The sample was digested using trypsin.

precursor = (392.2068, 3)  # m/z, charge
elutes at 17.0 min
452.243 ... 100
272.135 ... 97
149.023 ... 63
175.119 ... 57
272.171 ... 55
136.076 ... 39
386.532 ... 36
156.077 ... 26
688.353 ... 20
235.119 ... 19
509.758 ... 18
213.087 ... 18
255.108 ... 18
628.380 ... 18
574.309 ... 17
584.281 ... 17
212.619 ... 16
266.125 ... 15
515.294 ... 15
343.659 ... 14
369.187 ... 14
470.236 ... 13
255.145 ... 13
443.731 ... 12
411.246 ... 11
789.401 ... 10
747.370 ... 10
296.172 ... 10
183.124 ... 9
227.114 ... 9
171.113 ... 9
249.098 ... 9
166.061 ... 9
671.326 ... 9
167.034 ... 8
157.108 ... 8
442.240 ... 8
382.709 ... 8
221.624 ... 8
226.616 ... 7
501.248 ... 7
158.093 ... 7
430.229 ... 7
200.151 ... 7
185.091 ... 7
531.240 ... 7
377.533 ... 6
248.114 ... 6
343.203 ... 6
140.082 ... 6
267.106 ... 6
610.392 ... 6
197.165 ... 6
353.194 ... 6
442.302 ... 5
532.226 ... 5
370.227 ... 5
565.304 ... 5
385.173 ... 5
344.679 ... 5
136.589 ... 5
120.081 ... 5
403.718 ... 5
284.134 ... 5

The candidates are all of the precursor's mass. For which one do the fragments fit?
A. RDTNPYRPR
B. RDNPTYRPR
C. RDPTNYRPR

Option C.

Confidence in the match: 0.99
Fragment annotation: {"175.119": "y(1)", "272.171": "y(2)", "136.589": "y(2)++", "296.172": "y(4)++", "353.194": "y(5)++", "403.718": "y(6)++", "452.243": "y(7)++", "509.758": "y(8)++", "272.135": "b(2)", "369.187": "b(3)", "470.236": "b(4)", "584.281": "b(5)", "157.108": "y(1)-H2O", "158.093": "y(1)-NH3", "255.145": "y(2)-NH3", "411.246": "y(3)-NH3", "574.309": "y(4)-NH3", "688.353": "y(5)-NH3", "344.679": "y(5)-NH3++", "789.401": "y(6)-NH3", "443.731": "y(7)-NH3++", "501.248": "y(8)-NH3++", "255.108": "b(2)-NH3", "226.616": "b(4)-H2O++", "442.240": "a(4)", "386.532": "precursor-NH3+++", "185.091": "int DP-CO", "213.087": "int DP", "136.076": "Y immonium"}